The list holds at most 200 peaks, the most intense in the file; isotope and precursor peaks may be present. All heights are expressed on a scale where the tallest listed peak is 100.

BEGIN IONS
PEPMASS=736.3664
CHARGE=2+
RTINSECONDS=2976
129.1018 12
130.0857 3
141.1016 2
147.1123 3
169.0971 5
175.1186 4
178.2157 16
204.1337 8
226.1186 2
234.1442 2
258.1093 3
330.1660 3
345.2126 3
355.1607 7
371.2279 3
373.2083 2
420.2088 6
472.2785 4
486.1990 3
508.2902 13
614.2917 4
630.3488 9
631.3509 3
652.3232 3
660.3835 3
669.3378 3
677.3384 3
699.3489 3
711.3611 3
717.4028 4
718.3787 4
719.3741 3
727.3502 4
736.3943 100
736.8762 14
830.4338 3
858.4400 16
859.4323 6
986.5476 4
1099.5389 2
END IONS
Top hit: PAGEMKPMPLSEGK
Reliability: almost certain, 99%
Competing matches: n/a
Modified residues: none
Theoretical neutral mass: 1470.7211 Da
Intensity explained: 34%
Bond coverage: 10 of 13
Source protein: Bcl-2-like protein 13 (BCL2L13, Q9BXK5)
Residues: 445-458
Neutral mass: 1470.718 Da
Specificity: one end was not made by the enzyme
Assignments:
* 129.1018 = y1-18
* 130.0857 = y1-17
* 141.1016 = a2
* 147.1123 = y1
* 169.0971 = b2
* 204.1337 = y2
* 226.1186 = b3
* 258.1093 = internal AGE
* 330.1660 = internal LSE
* 355.1607 = b4
* 420.2088 = y4
* 486.1990 = b5
* 614.2917 = b6
* 630.3488 = y6
* 631.3509 = y6 13C
* 652.3232 = y12^2
* 711.3611 = b7
* 727.3502 = prec-18^2
* 858.4400 = y8
* 986.5476 = y9

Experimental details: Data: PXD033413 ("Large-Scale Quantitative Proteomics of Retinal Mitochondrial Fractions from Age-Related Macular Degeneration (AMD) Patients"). Species: Homo sapiens. Protease for the digest: trypsin. The measurements were made on Orbitrap Fusion Lumos.